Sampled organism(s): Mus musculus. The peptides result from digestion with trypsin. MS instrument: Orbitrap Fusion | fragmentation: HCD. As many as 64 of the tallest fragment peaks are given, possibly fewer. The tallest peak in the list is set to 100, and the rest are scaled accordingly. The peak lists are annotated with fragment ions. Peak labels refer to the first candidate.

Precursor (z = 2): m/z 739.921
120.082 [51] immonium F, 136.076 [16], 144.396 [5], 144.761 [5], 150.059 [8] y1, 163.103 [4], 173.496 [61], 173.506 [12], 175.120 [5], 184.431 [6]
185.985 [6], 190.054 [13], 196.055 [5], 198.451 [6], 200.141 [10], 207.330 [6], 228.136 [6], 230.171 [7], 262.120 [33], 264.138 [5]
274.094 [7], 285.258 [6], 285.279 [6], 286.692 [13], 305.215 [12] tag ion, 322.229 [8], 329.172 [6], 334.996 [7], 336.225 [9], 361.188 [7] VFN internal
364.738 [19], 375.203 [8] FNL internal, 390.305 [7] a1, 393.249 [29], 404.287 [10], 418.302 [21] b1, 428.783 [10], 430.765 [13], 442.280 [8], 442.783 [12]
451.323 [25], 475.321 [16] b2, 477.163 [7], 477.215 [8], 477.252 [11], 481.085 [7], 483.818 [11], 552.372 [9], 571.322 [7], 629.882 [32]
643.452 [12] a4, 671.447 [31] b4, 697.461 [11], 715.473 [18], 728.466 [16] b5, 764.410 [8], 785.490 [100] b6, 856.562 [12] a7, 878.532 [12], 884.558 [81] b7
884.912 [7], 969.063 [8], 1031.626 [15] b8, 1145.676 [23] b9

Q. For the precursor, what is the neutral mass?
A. Computed: 1477.827 Da. Method: (m/z − 1.00728) × 2.

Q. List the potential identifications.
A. [TMTpro]-LGPVGGVFNLAM
Estimated probability: 0.99

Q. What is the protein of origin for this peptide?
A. Fatty acid synthase (Fasn, P19096), residues 1955 to 1966.

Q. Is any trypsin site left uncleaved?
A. Zero.

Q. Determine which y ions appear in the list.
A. y1.

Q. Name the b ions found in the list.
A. b1, b2, b4, b5, b6, b7, b8 and b9.